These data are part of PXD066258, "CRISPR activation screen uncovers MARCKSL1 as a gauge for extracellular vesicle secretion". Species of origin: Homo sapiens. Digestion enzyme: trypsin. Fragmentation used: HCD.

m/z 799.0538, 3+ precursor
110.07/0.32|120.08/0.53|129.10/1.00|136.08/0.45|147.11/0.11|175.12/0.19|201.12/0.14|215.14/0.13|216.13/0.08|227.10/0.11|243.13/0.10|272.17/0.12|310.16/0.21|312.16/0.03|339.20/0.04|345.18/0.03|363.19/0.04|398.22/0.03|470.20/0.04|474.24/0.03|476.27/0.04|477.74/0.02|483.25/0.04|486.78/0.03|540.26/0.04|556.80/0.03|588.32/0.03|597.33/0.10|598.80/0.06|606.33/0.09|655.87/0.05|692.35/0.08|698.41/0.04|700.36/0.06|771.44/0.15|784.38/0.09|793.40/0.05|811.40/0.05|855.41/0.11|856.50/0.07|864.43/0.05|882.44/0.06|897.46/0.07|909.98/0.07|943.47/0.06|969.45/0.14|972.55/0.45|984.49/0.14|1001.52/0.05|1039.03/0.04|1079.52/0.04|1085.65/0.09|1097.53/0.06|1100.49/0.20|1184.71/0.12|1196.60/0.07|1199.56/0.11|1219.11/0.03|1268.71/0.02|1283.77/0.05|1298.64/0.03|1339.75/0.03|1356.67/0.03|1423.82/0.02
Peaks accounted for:
147.11,y1 +K
363.19,y3 +ES
476.27,y4 +I
692.35,y6 +SE
855.41,y7 +Y
969.45,y8 +N
1100.49,y9 +M
1199.56,y10 +V
1298.64,y11 +V
243.13,b2 +EL
811.40,b5 +VDK[+226.0776]
882.44,b6 +A
1097.53,b8 +TN
1196.60,b9 +V
598.80,b9^2
129.10,y1-18
216.13,y2-18
345.18,y3-18
784.38,y14-17^2
793.40,b5-18
864.43,b6-18
483.25,b7-18^2
1079.52,b8-18
540.26,b8-18^2
215.14,a2
136.08,imm. Y
Match: ELVDK[+226.0776]ATNVVMNYSEIESK (confidence 0.85)
Modifications: biotinylation on K5; Formula: C103H167N25O36S2; Calculated monoisotopic mass: 2394.1447 Da; Precursor error: -2.1 ppm; Bond coverage: 12 of 18; From protein: Clathrin interactor 1 (CLINT1, Q14677); Species: Homo sapiens